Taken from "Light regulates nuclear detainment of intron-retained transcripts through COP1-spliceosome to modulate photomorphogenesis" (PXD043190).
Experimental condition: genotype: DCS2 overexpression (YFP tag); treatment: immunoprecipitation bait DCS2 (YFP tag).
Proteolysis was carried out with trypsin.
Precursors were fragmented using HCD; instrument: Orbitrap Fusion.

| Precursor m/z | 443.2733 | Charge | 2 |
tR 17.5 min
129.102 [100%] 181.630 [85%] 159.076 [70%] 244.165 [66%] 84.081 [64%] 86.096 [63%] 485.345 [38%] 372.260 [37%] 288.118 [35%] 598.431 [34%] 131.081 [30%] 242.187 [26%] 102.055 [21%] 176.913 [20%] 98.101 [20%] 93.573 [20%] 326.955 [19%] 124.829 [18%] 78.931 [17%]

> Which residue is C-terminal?
Lysine, symbol K.

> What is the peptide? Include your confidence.
1. TGEIIKPK 0.99

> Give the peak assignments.
imm. K-NH3 at 84.081 | imm. L/I at 86.096 | imm. E at 102.055 | y1-H2O at 129.102 | a2 at 131.081 | b2 at 159.076 | int. IK at 242.187 | y2 at 244.165 | b3 at 288.118 | y3 at 372.260 | y4 at 485.345 | y5 at 598.431

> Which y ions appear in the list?
y2, y3, y4 and y5.

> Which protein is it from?
Pre-mRNA-processing factor 19 homolog 2 (PRP19B, O22785), residues 55 to 62; it is shared, with other genes numbering 2.